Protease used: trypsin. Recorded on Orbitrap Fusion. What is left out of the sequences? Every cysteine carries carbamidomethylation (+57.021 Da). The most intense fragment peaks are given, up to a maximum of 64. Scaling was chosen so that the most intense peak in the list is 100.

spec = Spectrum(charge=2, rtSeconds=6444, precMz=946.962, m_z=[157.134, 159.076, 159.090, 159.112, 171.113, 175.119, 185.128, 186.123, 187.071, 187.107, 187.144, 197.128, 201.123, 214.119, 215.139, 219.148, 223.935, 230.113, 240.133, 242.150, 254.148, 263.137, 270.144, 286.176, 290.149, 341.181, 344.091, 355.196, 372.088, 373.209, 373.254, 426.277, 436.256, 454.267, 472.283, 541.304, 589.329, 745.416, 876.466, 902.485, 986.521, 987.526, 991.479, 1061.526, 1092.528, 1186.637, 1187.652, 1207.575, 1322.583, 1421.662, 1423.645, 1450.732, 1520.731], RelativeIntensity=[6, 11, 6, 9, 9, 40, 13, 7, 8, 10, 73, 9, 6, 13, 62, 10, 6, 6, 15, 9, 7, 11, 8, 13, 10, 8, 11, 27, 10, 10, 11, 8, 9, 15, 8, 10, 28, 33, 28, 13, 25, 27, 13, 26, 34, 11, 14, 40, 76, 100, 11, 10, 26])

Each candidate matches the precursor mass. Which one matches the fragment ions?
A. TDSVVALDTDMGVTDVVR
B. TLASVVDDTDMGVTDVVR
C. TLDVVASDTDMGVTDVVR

Which one? B, TLASVVDDTDMGVTDVVR. The number of matched b and y ions is 8 for A, 15 for B and 9 for C.

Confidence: confident, 99%
Matched peaks: internal-LA-CO = 157.134, internal-AS = 159.076, internal-SV-CO = 159.112, y1 = 175.119, internal-LA = 185.128, internal-SV = 187.107, a2 = 187.144, b2-H2O = 197.128, internal-VT = 201.123, b2 = 215.139, b3 = 286.176, b4-H2O = 355.196, b4 = 373.209, y3 = 373.254, b5-H2O = 454.267, b5 = 472.283, y5 = 589.329, y7 = 745.416, y8 = 876.466, y9 = 991.479, y10 = 1092.528, y11 = 1207.575, y12 = 1322.583, y13 = 1421.662, y14 = 1520.731